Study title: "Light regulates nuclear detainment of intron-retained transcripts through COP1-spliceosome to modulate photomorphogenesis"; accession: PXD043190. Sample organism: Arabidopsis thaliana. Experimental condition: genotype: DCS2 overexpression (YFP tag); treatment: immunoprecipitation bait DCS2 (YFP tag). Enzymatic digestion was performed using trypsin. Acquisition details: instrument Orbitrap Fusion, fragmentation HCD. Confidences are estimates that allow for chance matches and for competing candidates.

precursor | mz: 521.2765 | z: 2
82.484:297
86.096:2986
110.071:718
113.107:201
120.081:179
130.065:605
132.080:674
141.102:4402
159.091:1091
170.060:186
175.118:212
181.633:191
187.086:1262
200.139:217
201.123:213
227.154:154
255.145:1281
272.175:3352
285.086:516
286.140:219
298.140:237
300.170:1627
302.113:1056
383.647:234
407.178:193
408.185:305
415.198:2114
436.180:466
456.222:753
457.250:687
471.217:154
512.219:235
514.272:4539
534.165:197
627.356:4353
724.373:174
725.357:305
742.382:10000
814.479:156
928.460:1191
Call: LWDLGGQPR 99%
Mods: none
Elemental formula: C47H72N14O13
Calculated mass: 1040.5403 Da
Error: -1.8 ppm
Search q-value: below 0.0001
Measured neutral mass: 1040.538 Da
Peaks accounted for: imm L/I = 86.096 | imm W = 159.091 | y1 = 175.118 | y2-NH3 = 255.145 | y2 = 272.175 | int(DLG) = 286.140 | b2 = 300.170 | int(WD) = 302.113 | b3 = 415.198 | y8-NH3^2+ = 456.222 | y4 = 457.250 | y5 = 514.272 | y6 = 627.356 | y7-H2O = 724.373 | y7-NH3 = 725.357 | y7 = 742.382 | y8 = 928.460